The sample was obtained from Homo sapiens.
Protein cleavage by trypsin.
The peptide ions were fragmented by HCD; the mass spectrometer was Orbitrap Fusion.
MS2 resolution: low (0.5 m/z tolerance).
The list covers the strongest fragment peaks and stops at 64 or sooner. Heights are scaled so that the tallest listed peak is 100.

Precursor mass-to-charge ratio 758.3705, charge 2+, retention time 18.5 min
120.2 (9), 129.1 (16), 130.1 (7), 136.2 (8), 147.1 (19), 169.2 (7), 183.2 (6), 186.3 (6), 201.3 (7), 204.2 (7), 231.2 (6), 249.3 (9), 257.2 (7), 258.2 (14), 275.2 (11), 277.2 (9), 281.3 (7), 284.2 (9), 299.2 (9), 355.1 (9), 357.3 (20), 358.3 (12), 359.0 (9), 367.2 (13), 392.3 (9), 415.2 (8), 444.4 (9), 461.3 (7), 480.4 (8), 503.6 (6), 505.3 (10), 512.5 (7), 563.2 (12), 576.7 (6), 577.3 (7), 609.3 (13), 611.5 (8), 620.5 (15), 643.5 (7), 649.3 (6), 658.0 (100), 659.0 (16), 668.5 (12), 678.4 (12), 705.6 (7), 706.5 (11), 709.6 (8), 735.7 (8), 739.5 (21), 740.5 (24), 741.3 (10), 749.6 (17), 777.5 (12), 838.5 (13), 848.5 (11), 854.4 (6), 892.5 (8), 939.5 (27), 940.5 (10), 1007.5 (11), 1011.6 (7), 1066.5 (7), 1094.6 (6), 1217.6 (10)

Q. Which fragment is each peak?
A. 129.1 y1-H2O, 136.2 immonium Y, 147.1 y1, 249.3 a2, 257.2 y2-H2O, 258.2 y2-NH3, 275.2 y2, 277.2 b2, 392.3 b3, 461.3 y8-H2O 2+, 505.3 y4, 577.3 b4, 611.5 y10-H2O 2+, 620.5 y10 2+, 668.5 y5, 678.4 b5, 739.5 y6, 749.6 parent-H2O 2+, 777.5 b6, 838.5 y7, 848.5 b7, 939.5 y8, 940.5 y8 isotope, 1011.6 b8, 1094.6 b9-H2O

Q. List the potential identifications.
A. FEDK[Carbamidomethyl]TVAYTEQK
Confidence in the match: very likely, 90%